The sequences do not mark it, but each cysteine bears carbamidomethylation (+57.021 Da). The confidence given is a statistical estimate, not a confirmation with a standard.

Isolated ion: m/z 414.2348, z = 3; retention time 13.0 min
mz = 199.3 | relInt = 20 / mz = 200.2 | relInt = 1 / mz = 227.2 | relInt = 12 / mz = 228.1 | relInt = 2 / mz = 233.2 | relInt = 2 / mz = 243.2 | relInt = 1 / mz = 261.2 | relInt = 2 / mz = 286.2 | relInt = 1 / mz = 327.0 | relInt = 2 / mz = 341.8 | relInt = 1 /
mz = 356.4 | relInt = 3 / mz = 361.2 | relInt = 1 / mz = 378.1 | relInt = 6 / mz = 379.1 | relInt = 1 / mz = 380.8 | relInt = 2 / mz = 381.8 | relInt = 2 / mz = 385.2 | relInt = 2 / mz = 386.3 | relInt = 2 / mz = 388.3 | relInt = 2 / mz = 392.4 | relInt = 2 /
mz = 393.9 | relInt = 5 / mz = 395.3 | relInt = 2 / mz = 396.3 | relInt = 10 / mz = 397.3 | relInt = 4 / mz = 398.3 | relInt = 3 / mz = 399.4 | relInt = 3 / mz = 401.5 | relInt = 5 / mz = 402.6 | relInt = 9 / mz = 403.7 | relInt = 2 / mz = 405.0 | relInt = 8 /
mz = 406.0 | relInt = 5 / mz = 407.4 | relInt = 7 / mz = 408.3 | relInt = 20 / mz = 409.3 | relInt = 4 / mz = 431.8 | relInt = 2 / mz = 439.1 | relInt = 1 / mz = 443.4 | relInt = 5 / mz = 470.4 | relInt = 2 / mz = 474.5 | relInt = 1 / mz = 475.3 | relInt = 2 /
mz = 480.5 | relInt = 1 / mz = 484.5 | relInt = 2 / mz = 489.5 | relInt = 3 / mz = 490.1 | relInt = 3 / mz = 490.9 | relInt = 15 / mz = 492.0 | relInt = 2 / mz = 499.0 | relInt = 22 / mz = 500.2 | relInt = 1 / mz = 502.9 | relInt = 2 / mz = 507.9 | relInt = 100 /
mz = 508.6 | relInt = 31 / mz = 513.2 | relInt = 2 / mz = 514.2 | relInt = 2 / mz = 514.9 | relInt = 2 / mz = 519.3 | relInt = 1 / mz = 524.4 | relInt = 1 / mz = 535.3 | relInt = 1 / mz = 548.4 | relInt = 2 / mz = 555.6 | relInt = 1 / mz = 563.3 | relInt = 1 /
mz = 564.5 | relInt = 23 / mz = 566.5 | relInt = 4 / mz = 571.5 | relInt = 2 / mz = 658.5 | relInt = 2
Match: LIEVQSSSLHK, probability 0.99
PTMs: none
Formula: C54H93N15O18
Precursor mass error: +0.2 ppm
Share of listed intensity explained: 53%
Cleavages seen: 4 of 10
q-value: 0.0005
From protein: Endoplasmic reticulum metallopeptidase 1 (ERMP1, F6ZFR4)
Location: 137-147
Taxon: Equus caballus
Precursor neutral mass: 1239.683 Da
Explained peaks: 199.3 a2 or y3²⁺, 227.2 b2, 356.4 b3, 393.9 y7²⁺, 408.3 parent-H2O³⁺, 443.4 y8²⁺, 499.0 y9-H2O²⁺, 507.9 y9²⁺, 564.5 y10²⁺

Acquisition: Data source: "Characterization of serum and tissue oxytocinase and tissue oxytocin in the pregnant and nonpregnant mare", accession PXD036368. The sample was prepared from Equus caballus. The digestion used trypsin. Acquired on Orbitrap Fusion. The fragment scans are low resolution (about ±0.5 m/z).